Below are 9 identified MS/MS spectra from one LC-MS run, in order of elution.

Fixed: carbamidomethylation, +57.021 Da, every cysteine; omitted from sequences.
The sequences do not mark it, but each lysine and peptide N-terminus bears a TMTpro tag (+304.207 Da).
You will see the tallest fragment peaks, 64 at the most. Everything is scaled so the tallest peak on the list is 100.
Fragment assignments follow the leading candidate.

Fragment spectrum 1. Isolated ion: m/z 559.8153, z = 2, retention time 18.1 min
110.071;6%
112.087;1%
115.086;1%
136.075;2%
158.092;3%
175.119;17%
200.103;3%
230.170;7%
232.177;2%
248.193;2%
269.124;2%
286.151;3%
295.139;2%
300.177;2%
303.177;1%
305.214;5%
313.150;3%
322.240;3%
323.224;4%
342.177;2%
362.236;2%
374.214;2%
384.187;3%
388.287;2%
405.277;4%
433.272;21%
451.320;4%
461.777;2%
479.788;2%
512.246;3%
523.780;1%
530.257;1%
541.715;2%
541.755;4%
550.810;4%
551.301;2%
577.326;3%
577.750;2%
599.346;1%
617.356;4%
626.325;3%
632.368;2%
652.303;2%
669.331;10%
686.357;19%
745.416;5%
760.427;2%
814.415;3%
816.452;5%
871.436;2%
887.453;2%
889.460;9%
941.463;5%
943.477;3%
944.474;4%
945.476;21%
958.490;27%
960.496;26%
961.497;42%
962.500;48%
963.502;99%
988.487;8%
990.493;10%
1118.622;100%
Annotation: 175.119 [y1 +R]; 303.177 [y2 +Q]; 374.214 [y3 +A]; 362.236 [b1 +G]; 577.326 [b3 +SQ]; 745.416 [b5 +PA]; 816.452 [b6 +A]; 158.092 [y1-NH3]; 286.151 [y2-NH3]; 550.810 [p-H2O^2]; 551.301 [p-NH3^2]; 1118.622 [p]; 112.087 [imm R-NH3]; 305.214 [cleaved tag]
Putative peptide: GSQPAAQR [highly likely]

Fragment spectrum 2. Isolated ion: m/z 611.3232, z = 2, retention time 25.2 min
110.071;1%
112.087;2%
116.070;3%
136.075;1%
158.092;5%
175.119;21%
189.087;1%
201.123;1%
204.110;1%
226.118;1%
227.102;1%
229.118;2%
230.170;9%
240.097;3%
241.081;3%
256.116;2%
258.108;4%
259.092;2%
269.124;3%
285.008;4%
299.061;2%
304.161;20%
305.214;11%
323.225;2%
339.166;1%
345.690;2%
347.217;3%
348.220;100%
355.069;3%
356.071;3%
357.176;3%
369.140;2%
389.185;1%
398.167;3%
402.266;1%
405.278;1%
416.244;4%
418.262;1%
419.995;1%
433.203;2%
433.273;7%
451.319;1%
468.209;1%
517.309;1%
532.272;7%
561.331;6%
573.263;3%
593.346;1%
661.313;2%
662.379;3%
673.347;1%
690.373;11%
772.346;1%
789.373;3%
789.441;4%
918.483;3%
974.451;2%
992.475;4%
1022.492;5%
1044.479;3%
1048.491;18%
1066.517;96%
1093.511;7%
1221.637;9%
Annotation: 175.119 [y1 +R]; 304.161 [y2 +E]; 433.203 [y3 +E]; 532.272 [y4 +V]; 661.313 [y5 +E]; 789.373 [y6 +Q]; 433.273 [b1 +Q]; 561.331 [b2 +Q]; 690.373 [b3 +E]; 789.441 [b4 +V]; 918.483 [b5 +E]; 158.092 [y1-NH3]; 772.346 [y6-NH3]; 673.347 [b3-NH3]; 405.278 [a1]; 662.379 [a3]; 1221.637 [p]; 339.166 [internal QEV-H2O]; 357.176 [internal QEV]; 112.087 [imm R-NH3]; 305.214 [cleaved tag]
Putative peptide: QQEVEER [almost certain]

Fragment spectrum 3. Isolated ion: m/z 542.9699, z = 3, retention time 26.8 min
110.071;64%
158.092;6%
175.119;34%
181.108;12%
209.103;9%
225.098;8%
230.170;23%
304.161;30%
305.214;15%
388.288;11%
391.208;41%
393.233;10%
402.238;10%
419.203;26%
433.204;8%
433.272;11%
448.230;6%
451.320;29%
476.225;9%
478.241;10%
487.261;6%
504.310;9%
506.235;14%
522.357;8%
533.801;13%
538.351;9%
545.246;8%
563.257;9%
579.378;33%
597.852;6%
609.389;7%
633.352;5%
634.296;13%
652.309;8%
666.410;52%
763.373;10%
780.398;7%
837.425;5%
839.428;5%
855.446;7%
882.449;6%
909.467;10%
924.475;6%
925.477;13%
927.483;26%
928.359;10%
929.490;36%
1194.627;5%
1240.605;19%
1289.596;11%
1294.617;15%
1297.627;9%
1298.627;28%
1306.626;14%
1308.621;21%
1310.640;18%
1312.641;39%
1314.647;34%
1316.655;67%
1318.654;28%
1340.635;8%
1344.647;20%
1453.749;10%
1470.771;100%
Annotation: 175.119 [y1 +R]; 304.161 [y2 +E]; 433.204 [y3 +E]; 1194.627 [y7]; 433.272 [b1 +Q]; 504.310 [b2 +A]; 633.352 [b3 +E]; 597.852 [b5^2 +KE]; 158.092 [y1-NH3]; 305.214 [cleaved tag]
Putative peptide: QAEKEEER [highly likely]

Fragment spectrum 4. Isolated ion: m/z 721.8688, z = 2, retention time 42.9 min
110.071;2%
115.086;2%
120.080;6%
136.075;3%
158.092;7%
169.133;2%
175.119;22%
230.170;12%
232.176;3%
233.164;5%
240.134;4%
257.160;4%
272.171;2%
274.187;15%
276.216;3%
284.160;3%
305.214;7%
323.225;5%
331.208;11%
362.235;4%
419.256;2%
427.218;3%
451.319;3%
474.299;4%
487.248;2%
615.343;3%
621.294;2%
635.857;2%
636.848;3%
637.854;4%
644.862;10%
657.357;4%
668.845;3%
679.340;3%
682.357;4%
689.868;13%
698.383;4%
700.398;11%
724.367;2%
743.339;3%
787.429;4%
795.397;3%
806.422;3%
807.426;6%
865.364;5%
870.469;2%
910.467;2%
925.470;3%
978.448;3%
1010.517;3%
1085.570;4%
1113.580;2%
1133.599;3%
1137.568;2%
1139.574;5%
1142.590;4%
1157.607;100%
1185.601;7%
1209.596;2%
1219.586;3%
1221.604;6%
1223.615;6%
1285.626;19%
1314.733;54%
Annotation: 175.119 [y1 +R]; 274.187 [y2 +V]; 700.398 [y6]; 787.429 [y7 +S]; 362.235 [b1 +G]; 743.339 [b4 +M[+15.9949]M[+15.9949]S]; 158.092 [y1-NH3]; 257.160 [y2-NH3]; 487.248 [y4-NH3]; 870.469 [y8-CH4SO]; 679.340 [b4-CH4SO]; 689.868 [p-CH4SO^2]; 305.214 [cleaved tag]
Putative peptide: GM[+15.9949]M[+15.9949]SPVTEVR [almost certain]

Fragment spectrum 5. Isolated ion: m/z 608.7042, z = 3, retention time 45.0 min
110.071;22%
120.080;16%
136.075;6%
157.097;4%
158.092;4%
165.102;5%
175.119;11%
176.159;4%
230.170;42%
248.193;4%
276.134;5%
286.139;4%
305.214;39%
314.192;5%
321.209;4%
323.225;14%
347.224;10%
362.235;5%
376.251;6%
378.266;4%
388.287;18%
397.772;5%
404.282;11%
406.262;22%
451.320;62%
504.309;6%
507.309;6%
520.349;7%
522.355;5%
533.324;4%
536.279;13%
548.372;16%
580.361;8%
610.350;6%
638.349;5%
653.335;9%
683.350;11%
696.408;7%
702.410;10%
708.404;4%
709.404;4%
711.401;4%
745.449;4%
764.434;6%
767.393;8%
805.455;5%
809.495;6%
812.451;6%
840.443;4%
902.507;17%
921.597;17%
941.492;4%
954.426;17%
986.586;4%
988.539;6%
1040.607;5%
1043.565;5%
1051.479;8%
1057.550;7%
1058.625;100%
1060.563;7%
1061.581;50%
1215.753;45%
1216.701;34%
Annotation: 451.320 [y1 +K]; 548.372 [y2 +P]; 708.404 [y3 +C]; 805.455 [y4 +P]; 902.507 [y5 +P]; 362.235 [b1 +G]; 397.772 [b2^2 +K]; 305.214 [cleaved tag]
Putative peptide: GKQPPCPK [highly likely]

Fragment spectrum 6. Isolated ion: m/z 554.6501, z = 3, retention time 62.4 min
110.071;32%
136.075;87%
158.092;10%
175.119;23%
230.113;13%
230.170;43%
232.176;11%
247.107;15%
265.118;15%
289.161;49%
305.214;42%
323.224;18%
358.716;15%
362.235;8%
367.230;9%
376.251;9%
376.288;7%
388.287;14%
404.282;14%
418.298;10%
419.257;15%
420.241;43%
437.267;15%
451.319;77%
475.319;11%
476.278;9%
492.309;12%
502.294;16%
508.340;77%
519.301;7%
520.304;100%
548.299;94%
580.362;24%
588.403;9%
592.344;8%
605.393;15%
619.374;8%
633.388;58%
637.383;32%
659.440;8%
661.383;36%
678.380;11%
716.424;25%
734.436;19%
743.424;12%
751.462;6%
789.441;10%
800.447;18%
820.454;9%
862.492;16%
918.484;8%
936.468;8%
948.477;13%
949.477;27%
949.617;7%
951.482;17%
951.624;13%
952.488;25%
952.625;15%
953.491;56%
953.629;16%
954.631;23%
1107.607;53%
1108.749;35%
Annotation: 451.319 [y1 +K]; 508.340 [y2 +G]; 637.383 [y3 +E]; 800.447 [y4 +Y]; 362.235 [b1 +G]; 419.257 [b2 +G]; 520.304 [b3 +T]; 633.388 [b4 +L]; 734.436 [b5 +T]; 862.492 [b6 +Q]; 619.374 [y3-H2O]; 502.294 [b3-H2O]; 716.424 [b5-H2O]; 492.309 [a3]; 605.393 [a4]; 136.075 [imm Y]; 305.214 [cleaved tag]
Putative peptide: GGTLTQYEGK [almost certain]

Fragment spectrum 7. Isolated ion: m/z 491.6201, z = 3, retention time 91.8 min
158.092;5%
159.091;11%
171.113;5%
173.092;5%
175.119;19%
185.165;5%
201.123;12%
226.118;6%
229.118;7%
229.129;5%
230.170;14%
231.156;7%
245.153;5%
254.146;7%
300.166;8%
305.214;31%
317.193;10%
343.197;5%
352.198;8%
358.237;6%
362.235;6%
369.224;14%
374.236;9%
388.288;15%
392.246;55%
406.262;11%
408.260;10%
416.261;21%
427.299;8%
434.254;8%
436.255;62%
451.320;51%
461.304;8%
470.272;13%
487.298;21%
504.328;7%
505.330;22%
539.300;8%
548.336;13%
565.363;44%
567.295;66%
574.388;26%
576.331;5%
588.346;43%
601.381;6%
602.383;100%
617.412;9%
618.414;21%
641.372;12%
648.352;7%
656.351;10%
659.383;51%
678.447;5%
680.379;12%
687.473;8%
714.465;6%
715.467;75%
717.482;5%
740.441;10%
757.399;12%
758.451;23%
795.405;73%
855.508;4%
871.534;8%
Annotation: 451.320 [y1 +K]; 565.363 [y2 +N]; 678.447 [y3 +L]; 436.255 [b1 +M]; 567.295 [b2 +M]; 680.379 [b3 +L]; 795.405 [b4 +D]; 548.336 [y2-NH3]; 408.260 [a1]; 539.300 [a2]; 305.214 [cleaved tag]
Putative peptide: MMLDLNK [almost certain]
Likely interfering peptide: SPILVATAVAAR, charge 3, m/z 491.64; its peaks: 175.119 [y1]; 317.193 [y3]; 416.261 [y4]; 487.298 [y5]; 588.346 [y6]; 602.383 [b3]; 659.383 [y7]; 715.467 [b4]; 758.451 [y8]; 871.534 [y9]

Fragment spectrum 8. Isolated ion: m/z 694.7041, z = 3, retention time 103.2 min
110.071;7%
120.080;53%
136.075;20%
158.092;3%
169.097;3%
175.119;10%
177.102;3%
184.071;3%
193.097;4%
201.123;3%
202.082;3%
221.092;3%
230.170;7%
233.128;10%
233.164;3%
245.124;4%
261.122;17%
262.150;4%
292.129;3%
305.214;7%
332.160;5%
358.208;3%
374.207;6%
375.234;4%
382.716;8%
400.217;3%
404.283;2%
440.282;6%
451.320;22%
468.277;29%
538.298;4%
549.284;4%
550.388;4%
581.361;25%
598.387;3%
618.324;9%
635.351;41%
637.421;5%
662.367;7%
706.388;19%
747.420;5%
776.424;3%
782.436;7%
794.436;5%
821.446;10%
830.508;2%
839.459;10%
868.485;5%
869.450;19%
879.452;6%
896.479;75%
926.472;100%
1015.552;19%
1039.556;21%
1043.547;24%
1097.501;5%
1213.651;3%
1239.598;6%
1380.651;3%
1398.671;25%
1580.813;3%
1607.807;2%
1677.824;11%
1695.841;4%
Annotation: 175.119 [y1 +R]; 262.150 [y2 +S]; 375.234 [y3 +I]; 538.298 [y4 +Y]; 635.351 [y5 +P]; 706.388 [y6 +A]; 869.450 [y7 +Y]; 926.472 [y8 +G]; 1039.556 [y9 +I]; 468.277 [b1 +Y]; 581.361 [b2 +L]; 782.436 [b4 +NS]; 839.459 [b5 +G]; 896.479 [b6 +G]; 1043.547 [b7 +F]; 1213.651 [b9 +IG]; 158.092 [y1-NH3]; 245.124 [y2-NH3]; 358.208 [y3-NH3]; 618.324 [y5-NH3]; 821.446 [b5-H2O]; 879.452 [b6-NH3]; 440.282 [a1]; 868.485 [a6]; 1015.552 [a7]; 169.097 [internal AP]; 184.071 [internal NS-H2O]; 193.097 [internal GY-CO]; 201.123 [internal IS]; 202.082 [internal NS]; 221.092 [internal GY]; 233.128 [internal PY-CO]; 261.122 [internal PY]; 292.129 [internal GYA]; 332.160 [internal YAP]; 374.207 [internal PYI]; 120.080 [imm F]; 136.075 [imm Y]; 305.214 [cleaved tag]
Putative peptide: YLNSGGFIGYAPYISR [almost certain]

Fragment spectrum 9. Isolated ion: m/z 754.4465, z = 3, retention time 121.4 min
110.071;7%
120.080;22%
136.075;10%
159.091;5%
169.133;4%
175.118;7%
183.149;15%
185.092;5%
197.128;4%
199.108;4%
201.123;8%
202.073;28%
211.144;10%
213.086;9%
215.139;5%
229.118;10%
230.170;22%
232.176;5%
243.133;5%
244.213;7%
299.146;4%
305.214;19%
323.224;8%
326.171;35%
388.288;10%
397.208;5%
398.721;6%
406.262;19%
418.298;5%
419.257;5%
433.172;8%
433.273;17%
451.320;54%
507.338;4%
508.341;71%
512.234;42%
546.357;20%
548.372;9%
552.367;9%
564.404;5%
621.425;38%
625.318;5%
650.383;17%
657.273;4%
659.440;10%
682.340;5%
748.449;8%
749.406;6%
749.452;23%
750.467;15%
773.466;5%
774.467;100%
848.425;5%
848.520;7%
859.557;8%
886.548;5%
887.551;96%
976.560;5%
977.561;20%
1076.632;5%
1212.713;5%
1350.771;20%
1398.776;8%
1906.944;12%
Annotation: 451.320 [y1 +K]; 508.341 [y2 +G]; 621.425 [y3 +I]; 750.467 [y4 +E]; 433.273 [b1 +Q]; 546.357 [b2 +L]; 659.440 [b3 +L]; 774.467 [b4 +D]; 887.551 [b5 +L]; 1212.713 [b8 +PLD]; 1398.776 [b10 +AD]; 859.557 [a5]; 748.449 [p-H2O^3]; 183.149 [internal LP-CO]; 201.123 [internal LD-CO]; 211.144 [internal LP]; 215.139 [internal LE-CO]; 229.118 [internal LD]; 243.133 [internal LE]; 326.171 [internal DLP]; 397.208 [internal PLDA]; 512.234 [internal PLDAD]; 625.318 [internal PLDADL]; 305.214 [cleaved tag]
Putative peptide: QLLDLPLDADLEIGK [almost certain]

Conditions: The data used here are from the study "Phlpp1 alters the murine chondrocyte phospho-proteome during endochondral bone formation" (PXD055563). Taxonomy: Mus musculus. Conditions of this sample: material: chondrocytes; extract: total protein (unenriched); fraction: 05. The proteins had been digested by trypsin. Instrument of acquisition: Orbitrap Fusion Lumos.